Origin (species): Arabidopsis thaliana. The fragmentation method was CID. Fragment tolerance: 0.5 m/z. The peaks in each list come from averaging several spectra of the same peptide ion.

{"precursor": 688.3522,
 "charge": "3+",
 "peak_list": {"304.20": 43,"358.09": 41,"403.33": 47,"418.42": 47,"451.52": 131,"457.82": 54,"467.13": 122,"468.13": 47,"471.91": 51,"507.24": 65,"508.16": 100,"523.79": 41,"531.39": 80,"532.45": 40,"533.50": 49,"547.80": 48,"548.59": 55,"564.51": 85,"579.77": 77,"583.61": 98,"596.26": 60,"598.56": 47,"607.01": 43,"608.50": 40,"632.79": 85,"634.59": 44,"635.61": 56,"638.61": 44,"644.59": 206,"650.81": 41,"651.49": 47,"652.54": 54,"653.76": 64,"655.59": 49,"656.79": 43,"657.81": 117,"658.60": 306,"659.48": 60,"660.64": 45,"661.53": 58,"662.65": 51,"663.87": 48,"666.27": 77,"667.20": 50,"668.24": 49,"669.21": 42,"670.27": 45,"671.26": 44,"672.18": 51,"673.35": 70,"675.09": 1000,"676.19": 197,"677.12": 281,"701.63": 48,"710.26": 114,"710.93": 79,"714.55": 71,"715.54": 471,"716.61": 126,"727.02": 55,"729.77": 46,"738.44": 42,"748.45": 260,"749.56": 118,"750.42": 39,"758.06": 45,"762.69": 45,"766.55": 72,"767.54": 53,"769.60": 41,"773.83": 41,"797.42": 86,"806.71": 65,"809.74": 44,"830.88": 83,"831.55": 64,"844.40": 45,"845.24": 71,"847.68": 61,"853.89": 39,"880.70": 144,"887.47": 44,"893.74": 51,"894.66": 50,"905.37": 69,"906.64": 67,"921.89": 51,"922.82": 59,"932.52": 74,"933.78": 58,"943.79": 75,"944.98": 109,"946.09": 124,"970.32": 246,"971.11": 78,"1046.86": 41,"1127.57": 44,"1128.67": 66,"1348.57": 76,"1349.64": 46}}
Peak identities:
304.20 → y(2)
403.33 → y(3)
418.42 → b(1)
531.39 → b(2)
644.59 → b(3)
675.09 → y(10)++
710.26 → y(11)++
715.54 → b(4)
716.61 → b(4) 13C
830.88 → b(11)++
880.70 → b(12)++
905.37 → y(7)
944.98 → b(13)++
1348.57 → y(10)
1349.64 → y(10) 13C
Match: (itraq8)-LILAPWC(cam)DEEEVER
Probability: 99%
Chemical formula: C84[13C]7H143N22[15N]O29S | Calculated monoisotopic mass: 2062.0348 Da | Share of listed intensity explained: 30% | From protein: Proline--tRNA ligase, cytoplasmic (At3g62120, Q9M1R2) | Location: 469-482 | Taxon: Arabidopsis thaliana | Order not shown by the fragments: P5-C7, D8-E11